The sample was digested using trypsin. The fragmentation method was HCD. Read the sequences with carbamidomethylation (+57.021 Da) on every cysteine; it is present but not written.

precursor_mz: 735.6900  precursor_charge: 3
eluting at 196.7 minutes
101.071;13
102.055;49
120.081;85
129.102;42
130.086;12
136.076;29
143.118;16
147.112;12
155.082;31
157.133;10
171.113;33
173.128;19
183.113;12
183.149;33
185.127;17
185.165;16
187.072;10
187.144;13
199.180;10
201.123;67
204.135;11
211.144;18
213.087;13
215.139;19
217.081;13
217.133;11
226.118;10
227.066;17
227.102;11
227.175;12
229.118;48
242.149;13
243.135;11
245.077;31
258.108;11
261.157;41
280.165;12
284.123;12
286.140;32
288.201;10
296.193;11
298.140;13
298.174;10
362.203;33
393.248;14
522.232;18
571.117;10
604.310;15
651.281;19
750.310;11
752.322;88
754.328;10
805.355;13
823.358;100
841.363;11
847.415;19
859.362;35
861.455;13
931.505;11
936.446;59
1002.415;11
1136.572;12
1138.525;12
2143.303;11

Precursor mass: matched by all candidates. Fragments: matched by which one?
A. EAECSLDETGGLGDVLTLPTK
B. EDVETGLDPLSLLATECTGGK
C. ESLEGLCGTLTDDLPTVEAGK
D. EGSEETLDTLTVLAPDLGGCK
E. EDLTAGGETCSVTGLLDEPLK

Answer: B
b and y ions with a match: 1 for A, 12 for B, 3 for C, 2 for D and 2 for E.

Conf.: 99%
Peak assignments:
102.055 a1
129.102 y1-H2O
130.086 y1-NH3
143.118 internal-GL-CO
147.112 y1
157.133 internal-LA-CO
171.113 internal-GL
173.128 internal-LS-CO
183.113 internal-LS-H2O
183.149 internal-PL-CO
185.127 internal-LA
199.180 internal-LL-CO
201.123 internal-LS
204.135 y2
211.144 internal-PL
213.087 internal-DP
217.081 a2
227.066 b2-H2O
227.175 internal-LL
229.118 internal-VE
245.077 b2
261.157 y3
280.165 internal-PLS-H2O
286.140 internal-GLD
298.174 internal-PLS
362.203 y4
522.232 y5
651.281 y6
752.322 y7
805.355 y8-H2O
823.358 y8
841.363 b8-H2O
859.362 b8
936.446 y9
1136.572 y11
1138.525 b11-H2O